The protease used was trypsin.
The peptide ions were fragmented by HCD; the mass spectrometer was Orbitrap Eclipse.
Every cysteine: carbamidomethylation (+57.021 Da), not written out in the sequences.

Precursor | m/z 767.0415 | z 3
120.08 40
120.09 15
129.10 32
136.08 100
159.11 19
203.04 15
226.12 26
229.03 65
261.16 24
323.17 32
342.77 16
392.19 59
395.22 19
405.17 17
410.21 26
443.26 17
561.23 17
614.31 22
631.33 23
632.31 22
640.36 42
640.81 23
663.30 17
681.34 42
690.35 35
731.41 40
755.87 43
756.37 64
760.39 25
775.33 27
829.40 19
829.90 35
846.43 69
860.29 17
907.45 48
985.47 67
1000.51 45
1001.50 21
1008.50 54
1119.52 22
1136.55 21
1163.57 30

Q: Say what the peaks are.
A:
- 136.08: Y immonium
- 846.43: b7
- 1008.50: y8
- 907.45: y7
- 1000.51: b9
- 731.41: b6
- 120.08: F immonium
- 129.10: y1-H2O
- 1163.57: b10
- 226.12: b2-H2O
- 760.39: y6
- 261.16: y2
- 631.33: y5
- 614.31: y5-NH3
- 1119.52: y9-NH3
- 1136.55: y9
- 829.40: b7-NH3
- 405.17: int(FEQ)

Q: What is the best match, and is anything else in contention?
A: KDNIFIDPGYQTFEQELNK
P(correct): 99%

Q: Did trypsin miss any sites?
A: Cleavage was missed after K1, for a total of 1.

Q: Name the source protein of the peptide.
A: Zinc finger MYM-type protein 2 (ZMYM2, Q9UBW7), residues 1159 to 1177.

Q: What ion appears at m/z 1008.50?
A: You are looking at y8 at m/z 1008.50, which corresponds to the last 8 residues (TFEQELNK), charge 1+.

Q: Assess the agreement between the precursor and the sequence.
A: Theoretical m/z 767.0462; mass error -6.2 ppm.